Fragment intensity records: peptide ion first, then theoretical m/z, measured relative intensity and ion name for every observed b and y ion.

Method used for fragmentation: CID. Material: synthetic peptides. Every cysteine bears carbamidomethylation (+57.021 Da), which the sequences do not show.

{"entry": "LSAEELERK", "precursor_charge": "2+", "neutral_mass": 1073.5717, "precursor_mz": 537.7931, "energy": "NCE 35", "mz_values": [481.251,437.735,674.383,303.214,874.463,803.426,545.341,432.257,928.473,772.372,201.123,961.495,402.217,401.203,337.695,530.246,643.330,272.160,464.740], "intensity_values": [999,899,440,420,320,280,240,180,180,140,110,100,90,70,60,50,40,20,20], "ann": ["y8++","y7++","y5","y2","y7","y6","y4","y3","b8","b7","b2","y8","y6++","b4","y5++","b5","b6","b3","b8++"]}

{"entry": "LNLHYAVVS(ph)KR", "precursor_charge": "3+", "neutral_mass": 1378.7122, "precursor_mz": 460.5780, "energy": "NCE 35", "mz_values": [576.800,451.728,633.821,520.258,228.134,341.218,303.214,569.281,811.446,175.119,334.678,285.144,470.212,641.341,712.378,478.277,321.174,370.197,406.227,668.349,235.610,356.692,539.260,739.386,902.450,603.308], "intensity_values": [999,651,651,337,290,174,116,81,81,70,70,58,58,58,58,46,35,35,35,35,23,23,23,23,23,12], "ann": ["y9++","y7++","y10++","y8++","b2","b3","y2","y4","b7","y1","y5++","y4++","y3","b5","b6","b4","b5++","y6++","b7++","y5","y3++","b6++","b9++","y6","y7","b10++"]}

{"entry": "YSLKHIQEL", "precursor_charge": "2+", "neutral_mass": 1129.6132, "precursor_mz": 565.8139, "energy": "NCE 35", "mz_values": [500.267,870.483,742.425,435.745,371.716,484.282,440.766,639.346,767.441,880.525,251.103,389.203,492.282,261.145,502.287,629.341,967.557,999.526], "intensity_values": [999,380,320,240,190,180,160,140,140,110,80,80,80,40,40,40,40,10], "ann": ["b8++","b7","b6","b7++","b6++","y8++","y7++","y5","y6","y7","b2","y3","b4","y2","y4","b5","y8","b8"]}

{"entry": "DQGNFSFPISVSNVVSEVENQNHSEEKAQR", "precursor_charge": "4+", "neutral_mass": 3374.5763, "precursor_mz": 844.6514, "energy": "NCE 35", "mz_values": [860.760,938.793,1044.838,987.816,909.783,942.446,893.379,1290.636,1185.568,1092.517,796.326,1093.495,562.226,1025.830,1049.001,828.409,784.874,991.980,790.714,761.703,415.157,1006.463,613.797,631.352,670.819,1142.052,728.681,735.340,760.395,984.486,283.147,301.114,595.610,628.633,649.258,699.670,1067.829,1087.524,1098.529,1242.110,1364.170,244.093,502.310,1407.686], "intensity_values": [999,669,549,509,460,410,270,240,230,190,130,130,110,110,100,90,80,80,70,60,50,50,40,40,40,40,30,30,30,30,20,20,20,20,20,20,20,20,20,20,20,10,10,10], "ann": ["y23+++","y25+++","y28+++","y26+++","y24+++","y16++","b8","y23++","y21++","y19++","b7","b10","b5","y27+++","y18++","y22+++","y13++","y17++","y21+++","y20+++","b4","b9","y10++","y5","y11++","y20++","y19+++","y12++","y6","y8","y7+++","b3","y15+++","y16+++","b6","y18+++","b29+++","y29+++","y9","y22++","y24++","b2","y4","y25++"]}

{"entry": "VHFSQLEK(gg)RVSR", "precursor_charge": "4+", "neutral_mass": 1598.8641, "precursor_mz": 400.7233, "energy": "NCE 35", "mz_values": [501.296,455.253,444.754,380.233,237.135,334.533,599.294,565.325,253.824,356.692,300.150,471.235,384.203,608.841,361.858,236.121,259.164,377.219,446.914,712.378,296.839,841.420], "intensity_values": [999,579,559,310,210,160,150,80,70,70,60,60,50,50,40,20,20,20,20,20,10,10], "ann": ["y7++","y10+++","y6++","y5++","b2","y7+++","b5","y8++","y5+++","b6++","b5++","b4","b3","y9++","b8+++","b4++","y4++","y8+++","b10+++","b6","y6+++","b7"]}

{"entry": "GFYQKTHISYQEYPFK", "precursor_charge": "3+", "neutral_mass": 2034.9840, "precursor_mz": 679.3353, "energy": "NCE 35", "mz_values": [916.454,1061.494,1062.537,770.893,488.256,554.297,834.923,974.462,431.714,862.421,741.854,823.386,945.446,391.234,531.772,811.398,975.505,656.322,613.304,1174.578,706.846,496.219,587.793,871.912,368.160,624.314,725.362,205.097,294.181,406.203,683.340], "intensity_values": [999,300,180,160,130,130,120,120,110,110,90,90,90,80,80,80,80,70,60,60,40,30,30,30,20,20,20,10,10,10,10], "ann": ["y14++","y8","b9","y12++","b8++","y4","y13++","y7","b7++","b7","b12++","b13++","b15++","y3","b9++","y6","b8","y10++","b10++","y9","y11++","b4","y9++","b14++","b3","b5","b6","b2","y2","y6++","y5"]}

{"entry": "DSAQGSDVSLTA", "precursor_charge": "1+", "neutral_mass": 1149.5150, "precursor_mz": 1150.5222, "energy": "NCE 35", "mz_values": [1061.475,960.427,760.311,847.343,877.426,661.242,948.463,749.368,546.215,459.183,692.346,605.314,1035.495], "intensity_values": [999,849,490,210,100,80,80,50,40,20,20,10,10], "ann": ["b11","b10","b8","b9","y9","b7","y10","y8","b6","b5","y7","y6","y11"]}

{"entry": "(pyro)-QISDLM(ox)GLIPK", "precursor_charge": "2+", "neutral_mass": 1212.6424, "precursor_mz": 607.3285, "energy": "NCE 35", "mz_values": [970.491,244.166,857.407,357.250,527.355,687.302,674.391,495.270,540.266,427.182,744.323,787.475,451.754], "intensity_values": [999,539,390,250,180,160,130,120,70,40,40,20,10], "ann": ["b9","y2","b8","y3","y5","b6","y6","y9++","b5","b4","b7","y7","y8++"]}

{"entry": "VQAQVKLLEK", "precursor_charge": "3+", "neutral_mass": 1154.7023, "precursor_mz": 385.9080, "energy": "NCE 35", "mz_values": [464.795,528.824,228.134,502.324,147.113,429.276,505.306,526.298,729.487,299.171,427.230,630.419], "intensity_values": [999,380,150,60,30,20,20,20,20,10,10,10], "ann": ["y8++","y9++","b2","y4","y1","y7++","b9++","b5","y6","b3","b4","y5"]}

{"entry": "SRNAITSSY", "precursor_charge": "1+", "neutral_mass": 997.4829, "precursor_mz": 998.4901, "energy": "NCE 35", "mz_values": [817.416,358.183,542.305,730.384,429.220,643.352,911.458,570.277,755.357], "intensity_values": [999,294,294,294,235,235,176,59,59], "ann": ["b8","b3","b5","b7","b4","b6","y8","y5","y7"]}

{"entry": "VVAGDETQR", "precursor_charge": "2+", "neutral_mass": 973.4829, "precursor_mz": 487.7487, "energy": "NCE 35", "mz_values": [776.353,199.144,705.316,388.680,270.181,438.215,442.230,648.295,533.268,404.225,327.203,571.272,800.378,875.422,175.119,303.178], "intensity_values": [999,240,160,150,50,50,50,50,40,30,20,20,20,20,10,10], "ann": ["y7","b2","y6","y7++","b3","y8++","b5","y5","y4","y3","b4","b6","b8","y8","y1","y2"]}

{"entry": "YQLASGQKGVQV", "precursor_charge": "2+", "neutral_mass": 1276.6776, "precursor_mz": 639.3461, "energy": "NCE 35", "mz_values": [580.807,1032.547,986.563,292.129,802.442,873.479,405.213,715.410,476.250,246.145,563.282,516.777,530.330,748.362,876.457,557.814,933.479,620.304,493.785,658.388,402.235,345.213,437.243,467.243], "intensity_values": [999,669,500,430,430,370,240,220,210,200,160,120,90,80,80,70,70,40,30,30,20,10,10,10], "ann": ["b11++","b10","y10","b2","y8","y9","b3","y7","b4","y2","b5","b10++","y5","b7","b8","y11++","b9","b6","y10++","y6","y4","y3","y9++","b9++"]}

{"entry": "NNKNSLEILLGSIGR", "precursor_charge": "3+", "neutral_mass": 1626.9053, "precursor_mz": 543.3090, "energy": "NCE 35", "mz_values": [570.325,489.278,513.783,602.362,432.257,598.835,642.351,457.241,727.404,345.224,471.231,698.893,232.140,913.474,1026.558,700.417,715.446,800.390,358.227,414.769,671.347,357.188,400.698], "intensity_values": [999,829,410,220,140,110,110,90,80,60,60,60,50,50,40,30,30,30,20,20,20,10,10], "ann": ["b10++","y5","b9++","y6","y4","b11++","b12++","b8++","b14++","y3","b4","b13++","y2","b8","b9","y13++","y7","b7","y7++","y8++","b6","b3","b7++"]}

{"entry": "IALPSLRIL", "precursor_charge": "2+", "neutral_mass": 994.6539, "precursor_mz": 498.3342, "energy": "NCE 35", "mz_values": [698.456,406.274,298.213,349.732,185.128,811.540,432.787,401.287,601.403,751.482,864.567,441.792,595.381,245.186,376.245,395.265,882.577], "intensity_values": [999,360,290,240,200,120,90,30,30,30,30,20,20,10,10,10,10], "ann": ["y6","y7++","b3","y6++","b2","y7","b8++","y3","y5","b7","b8","y8++","b6","y2","b7++","b4","y8"]}